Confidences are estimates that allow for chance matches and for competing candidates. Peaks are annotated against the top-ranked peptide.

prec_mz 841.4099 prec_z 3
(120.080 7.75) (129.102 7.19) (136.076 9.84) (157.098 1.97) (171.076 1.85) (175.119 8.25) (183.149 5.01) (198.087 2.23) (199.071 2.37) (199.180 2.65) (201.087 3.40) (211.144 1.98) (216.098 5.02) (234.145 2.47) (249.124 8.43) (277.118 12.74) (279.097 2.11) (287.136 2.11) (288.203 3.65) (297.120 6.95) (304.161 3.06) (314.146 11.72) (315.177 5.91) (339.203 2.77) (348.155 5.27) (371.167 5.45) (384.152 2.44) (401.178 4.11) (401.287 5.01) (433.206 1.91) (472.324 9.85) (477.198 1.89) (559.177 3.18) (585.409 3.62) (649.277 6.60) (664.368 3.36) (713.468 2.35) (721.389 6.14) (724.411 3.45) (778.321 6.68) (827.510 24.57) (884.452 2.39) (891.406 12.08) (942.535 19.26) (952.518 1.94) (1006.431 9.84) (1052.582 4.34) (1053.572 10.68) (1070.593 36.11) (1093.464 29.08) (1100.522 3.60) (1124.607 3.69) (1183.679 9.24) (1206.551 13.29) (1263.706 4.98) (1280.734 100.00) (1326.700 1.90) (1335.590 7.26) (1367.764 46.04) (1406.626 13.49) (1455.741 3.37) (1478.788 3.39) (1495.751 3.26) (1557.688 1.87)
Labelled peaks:
| m/z | ion |
|---|---|
| 234.145 | y2 +SK |
| 664.368 | y6 |
| 721.389 | y7 +G |
| 884.452 | y8 +Y |
| 1100.522 | y10 +DT |
| 1495.751 | y14 |
| 157.098 | b2 +GV |
| 129.102 | a2 |
| 136.076 | imm(Y) |
Peptide: GVYDAETKYPQGIDTYGPGYISK [0.90]
Molecular formula: C115H168N26O38 | Calculated monoisotopic mass: 2521.2013 Da | Error: +2.6 ppm | Bond coverage: 7 of 22 | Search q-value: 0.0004 | Measured neutral mass: 2521.208 Da
Likely co-fragmented peptide: NAQSPIQDNQIALIR (2+), giving y1 175.119, y2 288.203, b3 314.146, b4 401.178, y3 401.287, y4 472.324, y5 585.409, y6 713.468, y7 827.510, y8 942.535, y9 1070.593, y10 1183.679, y11 1280.734, y12 1367.764

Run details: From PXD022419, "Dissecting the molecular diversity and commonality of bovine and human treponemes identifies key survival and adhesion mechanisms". Sample conditions: organism: Treponema phagedenis; material: cell pellet. Digestion enzyme: trypsin. Data were collected on Q Exactive.